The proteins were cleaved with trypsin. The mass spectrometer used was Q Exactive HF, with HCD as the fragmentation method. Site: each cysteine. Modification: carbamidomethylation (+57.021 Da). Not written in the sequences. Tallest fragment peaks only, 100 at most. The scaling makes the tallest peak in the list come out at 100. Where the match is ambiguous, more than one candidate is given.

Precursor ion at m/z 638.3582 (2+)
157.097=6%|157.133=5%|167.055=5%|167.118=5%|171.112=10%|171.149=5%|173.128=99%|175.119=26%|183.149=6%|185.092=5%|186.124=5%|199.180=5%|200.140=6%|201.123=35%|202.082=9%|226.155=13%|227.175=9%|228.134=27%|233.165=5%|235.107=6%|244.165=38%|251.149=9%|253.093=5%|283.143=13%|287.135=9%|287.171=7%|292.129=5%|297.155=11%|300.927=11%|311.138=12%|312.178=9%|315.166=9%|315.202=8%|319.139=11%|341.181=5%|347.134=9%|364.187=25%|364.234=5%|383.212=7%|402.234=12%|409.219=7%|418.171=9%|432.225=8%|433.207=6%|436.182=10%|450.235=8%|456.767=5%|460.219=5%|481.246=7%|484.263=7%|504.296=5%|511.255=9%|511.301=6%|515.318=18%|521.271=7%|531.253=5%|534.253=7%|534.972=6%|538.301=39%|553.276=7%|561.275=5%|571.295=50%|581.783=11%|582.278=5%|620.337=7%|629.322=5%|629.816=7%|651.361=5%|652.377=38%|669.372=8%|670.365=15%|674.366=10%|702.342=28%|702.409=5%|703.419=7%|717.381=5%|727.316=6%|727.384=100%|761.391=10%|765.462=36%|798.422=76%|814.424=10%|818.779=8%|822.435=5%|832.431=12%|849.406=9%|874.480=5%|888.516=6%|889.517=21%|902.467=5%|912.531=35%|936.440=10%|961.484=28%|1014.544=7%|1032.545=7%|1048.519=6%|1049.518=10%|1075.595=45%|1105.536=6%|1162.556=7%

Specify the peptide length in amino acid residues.
11 residues.

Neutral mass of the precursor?
Multiplying (m/z − 1.00728) by 2 gives a neutral mass of 1274.702 Da.

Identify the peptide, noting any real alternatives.
SIYFLHLSAPK
Probability: 99%

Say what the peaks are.
173.128 (a(2)) | 1075.595 (y(9)) | 538.301 (y(9)^2) | 244.165 (y(2)) | 652.377 (y(6)) | 765.462 (y(7)) | 912.531 (y(8)) | 201.123 (b(2)) | 364.187 (b(3)) | 515.318 (y(5)) | 226.155 (y(2)-H2O) | 402.234 (y(4)) | 761.391 (b(6)) | 511.255 (b(4)) | 315.202 (y(3)) | 409.219 (internal-HLSA) | 1014.544 (b(9)-H2O) | 1032.545 (b(9)) | 511.301 (internal-FLHL) | 874.480 (b(7)) | 456.767 (y(8)^2) | 364.234 (internal-LHL)

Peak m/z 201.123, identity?
The signal at m/z 201.123 corresponds to b(2), namely the first 2 residues (SI), charge 1+.

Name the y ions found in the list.
y2, y3, y4, y5, y6, y7, y8 and y9.

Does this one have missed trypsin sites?
No missed cleavages.

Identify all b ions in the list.
b2, b3, b4, b6, b7 and b9.